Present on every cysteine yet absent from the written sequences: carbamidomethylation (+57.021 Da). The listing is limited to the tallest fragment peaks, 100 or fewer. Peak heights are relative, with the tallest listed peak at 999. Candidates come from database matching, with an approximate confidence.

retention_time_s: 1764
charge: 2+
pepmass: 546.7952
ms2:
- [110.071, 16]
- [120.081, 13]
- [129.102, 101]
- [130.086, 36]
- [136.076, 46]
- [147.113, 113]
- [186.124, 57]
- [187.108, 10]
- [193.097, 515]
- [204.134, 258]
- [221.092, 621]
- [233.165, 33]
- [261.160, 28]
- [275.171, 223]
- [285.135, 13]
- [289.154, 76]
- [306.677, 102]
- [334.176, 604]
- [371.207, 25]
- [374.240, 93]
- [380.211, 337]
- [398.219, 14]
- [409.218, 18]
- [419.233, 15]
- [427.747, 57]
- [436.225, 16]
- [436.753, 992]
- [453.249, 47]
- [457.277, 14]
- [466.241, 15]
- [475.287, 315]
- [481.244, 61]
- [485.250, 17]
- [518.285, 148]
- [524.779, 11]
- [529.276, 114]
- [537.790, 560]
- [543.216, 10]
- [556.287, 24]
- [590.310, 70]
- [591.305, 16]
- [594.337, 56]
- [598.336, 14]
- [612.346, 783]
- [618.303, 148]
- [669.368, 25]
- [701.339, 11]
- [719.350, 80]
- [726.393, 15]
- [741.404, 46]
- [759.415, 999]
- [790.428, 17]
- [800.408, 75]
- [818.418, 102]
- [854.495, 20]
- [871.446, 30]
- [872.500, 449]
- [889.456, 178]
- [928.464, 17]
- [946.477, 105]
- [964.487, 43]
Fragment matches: 110.071 -> immonium H, 120.081 -> immonium F, 129.102 -> y1-H2O, 130.086 -> y1-NH3, 136.076 -> immonium Y, 147.113 -> y1, 186.124 -> y2-H2O, 187.108 -> y2-NH3, 193.097 -> a2, 204.134 -> y2, 221.092 -> b2, 233.165 -> internal-LF-CO, 261.160 -> internal-LF, 275.171 -> y3, 285.135 -> internal-FH, 306.677 -> y6^2, 334.176 -> b3, 371.207 -> y7-H2O^2, 374.240 -> y4, 380.211 -> y7^2, 398.219 -> internal-LFH, 409.218 -> internal-HTVA, 427.747 -> y8-H2O^2, 436.225 -> b8-H2O^2, 436.753 -> y8^2, 453.249 -> a4, 457.277 -> y5-H2O, 475.287 -> y5, 481.244 -> b4, 485.250 -> internal-FHTV, 518.285 -> y9^2, 537.790 -> p-H2O^2, 590.310 -> a5, 594.337 -> y6-H2O, 612.346 -> y6, 618.303 -> b5, 701.339 -> b6-H2O, 719.350 -> b6, 741.404 -> y7-H2O, 759.415 -> y7, 790.428 -> a7, 800.408 -> b7-H2O, 818.418 -> b7, 854.495 -> y8-H2O, 871.446 -> b8-H2O, 872.500 -> y8, 889.456 -> b8, 928.464 -> b9-H2O, 946.477 -> b9
Potential peptides:
#1 GYLFHTVAGK | near certain
Mods: none; Elemental formula: C52H77N13O13; Calculated mass: 1091.5764 Da; Mass error: -0.5 ppm; Matched intensity: 96%; Measured neutral mass: 1091.576 Da; Residues the ladder does not order: none

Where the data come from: Experimental condition: run type: standard. MS/MS fragmentation: HCD. These are synthetic peptides, not a digest.